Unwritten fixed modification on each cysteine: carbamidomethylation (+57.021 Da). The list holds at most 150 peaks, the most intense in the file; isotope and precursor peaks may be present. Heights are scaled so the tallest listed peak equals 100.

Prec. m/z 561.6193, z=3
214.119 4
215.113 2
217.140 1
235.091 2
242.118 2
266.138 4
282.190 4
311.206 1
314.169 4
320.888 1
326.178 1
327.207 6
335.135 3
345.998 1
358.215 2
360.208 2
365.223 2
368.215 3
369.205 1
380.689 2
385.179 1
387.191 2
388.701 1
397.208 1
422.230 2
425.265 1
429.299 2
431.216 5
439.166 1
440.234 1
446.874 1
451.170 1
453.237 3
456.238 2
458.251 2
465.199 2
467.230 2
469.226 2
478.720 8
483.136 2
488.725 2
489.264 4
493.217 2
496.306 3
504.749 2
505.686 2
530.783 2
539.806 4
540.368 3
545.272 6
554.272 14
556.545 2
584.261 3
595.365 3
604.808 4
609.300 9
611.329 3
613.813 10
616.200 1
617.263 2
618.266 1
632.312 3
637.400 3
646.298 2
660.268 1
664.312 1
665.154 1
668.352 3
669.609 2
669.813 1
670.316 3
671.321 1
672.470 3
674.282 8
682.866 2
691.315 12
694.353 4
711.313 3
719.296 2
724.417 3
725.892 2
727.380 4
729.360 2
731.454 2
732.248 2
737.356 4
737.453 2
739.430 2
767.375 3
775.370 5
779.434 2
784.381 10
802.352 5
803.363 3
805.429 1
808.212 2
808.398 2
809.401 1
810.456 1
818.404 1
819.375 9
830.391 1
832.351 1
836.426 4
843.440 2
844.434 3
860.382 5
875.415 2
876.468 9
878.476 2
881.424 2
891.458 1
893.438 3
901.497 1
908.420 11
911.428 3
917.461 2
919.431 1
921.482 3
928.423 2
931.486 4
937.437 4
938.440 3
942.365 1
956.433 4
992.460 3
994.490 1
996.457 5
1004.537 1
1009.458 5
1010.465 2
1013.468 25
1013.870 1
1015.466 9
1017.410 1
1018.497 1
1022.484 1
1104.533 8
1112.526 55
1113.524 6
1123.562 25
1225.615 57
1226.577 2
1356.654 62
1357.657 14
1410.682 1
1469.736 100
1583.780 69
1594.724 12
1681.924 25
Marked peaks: y3 +YER at 467.230, y5 +HS at 691.315, y6 +Q at 819.375, y7 +H at 956.433, y7^2+ at 478.720, y8 +G at 1013.468, y9 +V at 1112.526, y10 +L at 1225.615, y11 +M at 1356.654, y12 +L at 1469.736, y13 +N at 1583.780, b2 +VN at 214.119, b3 +L at 327.207, b4 +M at 458.251, y5-NH3 at 674.282, y6-NH3 at 802.352, y11-H2O^2+ at 669.813, y11-NH3^2+ at 670.316, b4-H2O at 440.234, LML internal at 358.215, y9 13C at 1113.524, y11 13C at 1357.657
Potential peptides:
1) VNLMLVGHQHSYER [99%]
Modified residues: none; Monoisotopic mass: 1681.8359 Da; Precursor mass error: +0.1 ppm; Matched intensity: 52%; Cleavages seen: 10 of 13; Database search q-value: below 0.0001; Measured neutral mass: 1681.836 Da; Residues the ladder does not order: H10-S11, Y12-R14

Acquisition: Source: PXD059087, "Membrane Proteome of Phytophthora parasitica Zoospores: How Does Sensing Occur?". Biological source: Phytophthora nicotianae. Conditions of this sample: material: zoospore flagella membrane fraction; time: zoospore stage; medium: V8 liquid medium, then 2% water agar for 7 days, zoospores released in water; extract: membrane-enriched (Mem-PER), SDS-PAGE gel band in-gel tryptic digest. Cleaved with trypsin. Instrument of acquisition: timsTOF Pro.